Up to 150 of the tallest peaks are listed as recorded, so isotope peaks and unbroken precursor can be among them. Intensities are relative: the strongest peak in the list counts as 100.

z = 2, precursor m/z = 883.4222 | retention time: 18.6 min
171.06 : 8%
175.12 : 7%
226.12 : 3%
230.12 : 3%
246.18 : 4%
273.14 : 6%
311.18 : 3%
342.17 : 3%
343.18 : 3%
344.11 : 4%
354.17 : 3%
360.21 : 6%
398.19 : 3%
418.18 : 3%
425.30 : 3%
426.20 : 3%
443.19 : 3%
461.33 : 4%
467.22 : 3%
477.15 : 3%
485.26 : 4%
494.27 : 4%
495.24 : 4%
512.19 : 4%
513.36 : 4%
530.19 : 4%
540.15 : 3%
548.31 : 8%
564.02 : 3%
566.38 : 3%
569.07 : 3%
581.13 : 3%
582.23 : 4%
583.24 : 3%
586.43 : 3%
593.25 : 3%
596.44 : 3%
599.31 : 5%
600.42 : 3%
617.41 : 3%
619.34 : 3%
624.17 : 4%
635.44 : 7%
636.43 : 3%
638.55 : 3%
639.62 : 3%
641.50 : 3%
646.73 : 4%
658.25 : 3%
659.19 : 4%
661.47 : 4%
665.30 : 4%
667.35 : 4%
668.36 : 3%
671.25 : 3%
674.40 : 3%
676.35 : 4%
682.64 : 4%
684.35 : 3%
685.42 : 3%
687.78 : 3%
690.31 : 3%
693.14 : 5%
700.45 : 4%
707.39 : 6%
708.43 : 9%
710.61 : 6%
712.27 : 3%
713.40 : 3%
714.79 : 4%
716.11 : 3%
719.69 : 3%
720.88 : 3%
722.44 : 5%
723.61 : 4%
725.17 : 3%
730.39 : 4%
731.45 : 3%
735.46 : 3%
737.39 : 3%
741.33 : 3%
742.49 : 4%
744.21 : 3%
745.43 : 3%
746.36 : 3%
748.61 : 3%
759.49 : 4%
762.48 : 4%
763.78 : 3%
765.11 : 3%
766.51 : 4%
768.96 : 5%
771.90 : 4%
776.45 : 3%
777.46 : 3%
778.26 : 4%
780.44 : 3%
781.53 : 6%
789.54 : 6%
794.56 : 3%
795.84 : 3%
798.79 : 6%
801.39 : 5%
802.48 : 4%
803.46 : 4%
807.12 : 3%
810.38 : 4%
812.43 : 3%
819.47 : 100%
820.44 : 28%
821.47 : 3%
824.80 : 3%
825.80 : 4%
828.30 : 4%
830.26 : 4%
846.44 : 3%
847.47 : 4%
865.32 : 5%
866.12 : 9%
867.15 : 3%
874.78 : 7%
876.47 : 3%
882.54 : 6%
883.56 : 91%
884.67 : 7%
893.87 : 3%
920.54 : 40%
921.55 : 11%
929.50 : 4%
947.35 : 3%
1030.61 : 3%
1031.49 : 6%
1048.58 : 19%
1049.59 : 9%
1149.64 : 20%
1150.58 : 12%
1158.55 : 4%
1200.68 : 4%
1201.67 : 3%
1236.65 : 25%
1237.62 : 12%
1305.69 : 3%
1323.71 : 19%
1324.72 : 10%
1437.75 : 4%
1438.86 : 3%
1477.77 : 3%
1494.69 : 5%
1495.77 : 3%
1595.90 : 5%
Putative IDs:
- VATGNSSTQTPSSSTNAR [0.99]
Mods: none
Elemental formula: C68H116N24O31
Error: +3.4 ppm
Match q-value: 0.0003
Taxon: Trypanosoma brucei
Order not fixed by the main ion series: V1-A2
Assignments: 175.12 y1, 246.18 y2, 360.21 y3, 461.33 y4, 548.31 y5, 635.44 y6, 722.44 y7, 819.47 y8, 920.54 y9, 1048.58 y10, 1149.64 y11, 1236.65 y12, 1323.71 y13, 1437.75 y14, 1494.69 y15, 171.06 b2, 846.44 b9, 1477.77 y15-NH3, 311.18 b4-H2O, 425.30 b5-H2O, 513.36 b6-NH3, 599.31 b7-H2O, 700.45 b8-H2O, 929.50 b10-H2O, 1200.68 b13-H2O, 636.43 y6 M+1, 820.44 y8 M+1, 921.55 y9 M+1, 1049.59 y10 M+1, 1150.58 y11 M+1, 1237.62 y12 M+1, 1324.72 y13 M+1, 1438.86 y14 M+1, 1495.77 y15 M+1

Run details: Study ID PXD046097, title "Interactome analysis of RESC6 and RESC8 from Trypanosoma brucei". The sample derives from Trypanosoma brucei. Sample details: strain: procyclic form 29-13; material: mitochondrial extract; extract: streptavidin pulldown of biotinylated proteins; genotype: RESC6-TurboID, RESC14 RNAi. The protease here was trypsin. The peptide ions were fragmented by HCD; the mass spectrometer was Orbitrap Fusion Lumos. Fragment m/z values are accurate only to about 0.5.